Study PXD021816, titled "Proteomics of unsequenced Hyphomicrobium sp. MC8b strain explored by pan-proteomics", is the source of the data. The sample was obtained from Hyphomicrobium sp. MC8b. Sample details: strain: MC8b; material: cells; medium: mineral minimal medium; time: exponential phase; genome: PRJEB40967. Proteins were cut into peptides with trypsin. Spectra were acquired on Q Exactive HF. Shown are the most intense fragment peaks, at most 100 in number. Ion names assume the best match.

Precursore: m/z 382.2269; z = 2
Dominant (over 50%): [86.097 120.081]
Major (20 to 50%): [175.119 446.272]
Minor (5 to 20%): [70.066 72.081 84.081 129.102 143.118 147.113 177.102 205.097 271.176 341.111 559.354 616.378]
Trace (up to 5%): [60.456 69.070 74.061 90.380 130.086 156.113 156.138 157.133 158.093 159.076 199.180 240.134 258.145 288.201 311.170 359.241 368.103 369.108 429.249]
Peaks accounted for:
mz,ion
175.119,y1+
288.201,y2+
359.241,y3+
446.272,y4+
559.354,y5+
616.378,y6+
205.097,b2+
158.093,y1-NH3+
271.176,y2-NH3+
429.249,y4-NH3+
177.102,a2+
159.076,internal-SA
240.134,internal-GIS-H2O
258.145,internal-GIS
86.097,Imm-L/I
120.081,Imm-F
Putative IDs:
  FGISAIR	0.50
  FGLSALR	0.50
Mass alone cannot separate the I and L versions.
Neutral mass: 762.439 Da